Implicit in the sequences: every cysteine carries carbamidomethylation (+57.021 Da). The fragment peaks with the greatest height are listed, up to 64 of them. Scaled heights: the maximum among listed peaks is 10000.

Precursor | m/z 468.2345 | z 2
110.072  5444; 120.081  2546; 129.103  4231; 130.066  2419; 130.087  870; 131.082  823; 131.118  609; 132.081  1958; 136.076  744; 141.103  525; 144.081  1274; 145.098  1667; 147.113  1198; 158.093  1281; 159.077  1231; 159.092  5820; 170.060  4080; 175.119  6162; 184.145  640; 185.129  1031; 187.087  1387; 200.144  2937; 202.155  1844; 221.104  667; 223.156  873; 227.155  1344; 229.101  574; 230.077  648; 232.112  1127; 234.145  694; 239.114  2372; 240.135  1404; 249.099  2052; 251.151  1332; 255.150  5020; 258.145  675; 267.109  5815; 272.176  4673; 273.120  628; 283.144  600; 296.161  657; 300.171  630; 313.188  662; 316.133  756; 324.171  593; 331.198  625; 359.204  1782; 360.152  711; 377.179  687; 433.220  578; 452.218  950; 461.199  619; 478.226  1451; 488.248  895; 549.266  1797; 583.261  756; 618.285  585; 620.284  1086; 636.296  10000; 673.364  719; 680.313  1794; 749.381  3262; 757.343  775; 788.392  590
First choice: WLSATSDR, firm
Calculated mass: 934.4508 Da
Precursor mass error: +3.8 ppm
Intensity explained: 34%
Bond coverage: 6 of 7
Taxon: Mus musculus
Observed mass: 934.454 Da
Order not fixed by the main ion series: S6-D7
Peak labels:
y6: 636.296
y1: 175.119
Imm-W: 159.092
a2: 272.176
y7: 749.381
y5: 549.266
y4: 478.226
y1-NH3: 158.093
y3-NH3: 360.152
y3: 377.179
b2: 300.171
y2-NH3: 273.120
y4-NH3: 461.199
y6-H2O: 618.285

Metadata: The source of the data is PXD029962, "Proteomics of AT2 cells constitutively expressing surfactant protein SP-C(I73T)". Sample organism: Mus musculus. Sample conditions: strain: C57BL/6J; material: isolated lung alveolar type 2 cells; genotype: Sftpc I73T knock-in with Emc3 deletion in AT2 cells (I73T/CreERT;Emc3 flox/flox). Digestion: trypsin. Spectra were recorded on Q Exactive HF using HCD fragmentation.